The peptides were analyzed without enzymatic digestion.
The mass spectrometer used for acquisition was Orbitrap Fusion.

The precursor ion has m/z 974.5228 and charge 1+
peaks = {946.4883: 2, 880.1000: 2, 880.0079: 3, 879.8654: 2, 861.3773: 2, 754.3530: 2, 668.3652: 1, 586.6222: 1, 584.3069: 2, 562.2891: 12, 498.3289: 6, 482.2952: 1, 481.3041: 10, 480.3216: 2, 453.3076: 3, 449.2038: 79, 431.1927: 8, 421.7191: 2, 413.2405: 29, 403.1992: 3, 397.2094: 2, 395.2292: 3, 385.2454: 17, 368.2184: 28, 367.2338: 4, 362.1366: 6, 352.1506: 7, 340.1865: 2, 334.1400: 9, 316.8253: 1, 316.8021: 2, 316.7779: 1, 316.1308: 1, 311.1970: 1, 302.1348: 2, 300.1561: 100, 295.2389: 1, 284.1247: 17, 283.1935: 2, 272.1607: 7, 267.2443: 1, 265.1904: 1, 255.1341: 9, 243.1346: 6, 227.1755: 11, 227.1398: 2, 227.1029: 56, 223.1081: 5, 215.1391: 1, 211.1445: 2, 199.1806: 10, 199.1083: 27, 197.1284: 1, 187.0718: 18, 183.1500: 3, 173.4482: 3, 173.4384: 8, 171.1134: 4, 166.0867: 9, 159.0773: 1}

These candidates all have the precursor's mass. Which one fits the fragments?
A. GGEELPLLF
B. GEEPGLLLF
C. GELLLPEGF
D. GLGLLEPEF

GELLLPEGF, choice C. A count of matched b and y ions gives 1 for A, 2 for B, 8 for C and 2 for D.

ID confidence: secure
Assigned peaks: 159.0773 (a2) | 166.0867 (y1) | 183.1500 (int(LP-28)) | 187.0718 (b2) | 199.1083 (int(PE-28)) | 199.1806 (int(LL-28)) | 211.1445 (int(LP)) | 215.1391 (int(EL-28)) | 223.1081 (y2) | 227.1029 (int(PE)) | 227.1755 (int(LL)) | 243.1346 (int(EL)) | 272.1607 (a3) | 284.1247 (int(PEG)) | 300.1561 (b3) | 334.1400 (y3-18) | 340.1865 (int(LPE)) | 352.1506 (y3) | 385.2454 (a4) | 395.2292 (b4-18) | 397.2094 (int(LPEG)) | 413.2405 (b4) | 431.1927 (y4-18) | 449.2038 (y4) | 562.2891 (y5)